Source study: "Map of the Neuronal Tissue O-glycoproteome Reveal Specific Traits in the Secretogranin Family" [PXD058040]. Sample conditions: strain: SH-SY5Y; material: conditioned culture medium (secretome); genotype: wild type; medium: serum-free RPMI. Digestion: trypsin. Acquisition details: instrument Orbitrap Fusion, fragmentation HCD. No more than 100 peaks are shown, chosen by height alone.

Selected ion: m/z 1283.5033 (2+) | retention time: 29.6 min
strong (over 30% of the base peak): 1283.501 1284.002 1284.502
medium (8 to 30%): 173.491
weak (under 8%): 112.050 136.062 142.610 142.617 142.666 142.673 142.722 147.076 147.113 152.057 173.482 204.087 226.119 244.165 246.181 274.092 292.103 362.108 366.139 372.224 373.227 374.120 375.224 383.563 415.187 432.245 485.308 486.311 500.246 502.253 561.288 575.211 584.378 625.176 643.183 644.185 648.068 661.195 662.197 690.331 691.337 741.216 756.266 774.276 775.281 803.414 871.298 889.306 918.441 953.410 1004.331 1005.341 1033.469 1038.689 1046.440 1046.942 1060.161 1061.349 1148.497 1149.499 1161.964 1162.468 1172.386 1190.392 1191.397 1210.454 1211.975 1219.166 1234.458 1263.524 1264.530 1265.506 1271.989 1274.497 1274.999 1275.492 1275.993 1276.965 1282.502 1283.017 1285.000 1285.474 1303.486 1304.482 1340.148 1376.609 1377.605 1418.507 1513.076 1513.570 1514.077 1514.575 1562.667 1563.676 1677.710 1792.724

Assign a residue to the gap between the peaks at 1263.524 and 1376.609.
Taking the difference yields 113.085, in agreement with leucine or isoleucine (L/I), residue mass 113.084.

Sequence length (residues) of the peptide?
23 residues in total.

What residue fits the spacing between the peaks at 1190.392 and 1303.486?
The spacing comes out at 113.094. That corresponds to leucine or isoleucine (L/I), residue mass 113.084.

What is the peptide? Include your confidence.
{"EDDDGEIDDGEIDDDDLEEGEVK": "very high, 99%"}

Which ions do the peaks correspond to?
147.113 [y(1)] | 246.181 [y(2)] | 375.224 [y(3)] | 432.245 [y(4)] | 561.288 [y(5)] | 690.331 [y(6)] | 803.414 [y(7)] | 918.441 [y(8)] | 1033.469 [y(9)] | 1148.497 [y(10)] | 1263.524 [y(11)] | 1376.609 [y(12)] | 1562.667 [y(14)] | 1677.710 [y(15)] | 1792.724 [y(16)] | 953.410 [y(17)(2+)] | 1046.440 [y(19)(2+)] | 661.195 [b(6)] | 774.276 [b(7)] | 889.306 [b(8)] | 1004.331 [b(9)] | 1061.349 [b(10)] | 1190.392 [b(11)] | 1303.486 [b(12)] | 1418.507 [b(13)] | 643.183 [b(6)-H2O] | 756.266 [b(7)-H2O] | 871.298 [b(8)-H2O] | 1172.386 [b(11)-H2O] | 1285.474 [b(12)-H2O] | 1275.492 [a(12)] | 1274.497 [p-H2O(2+)] | 1283.501 [p(2+)] | 644.185 [b(6)-H2O isotope] | 662.197 [b(6) isotope] | 691.337 [y(6) isotope] | 775.281 [b(7) isotope] | 1005.341 [b(9) isotope] | 1046.942 [y(19)(2+) isotope] | 1149.499 [y(10) isotope] | 1191.397 [b(11) isotope] | 1264.530 [y(11) isotope] | 1274.999 [p-H2O(2+) isotope] | 1284.002 [p(2+) isotope] | 1284.502 [p(2+) 2nd isotope] | 1285.000 [p(2+) 3rd isotope] | 1304.482 [b(12) isotope] | 1377.605 [y(12) isotope] | 1563.676 [y(14) isotope]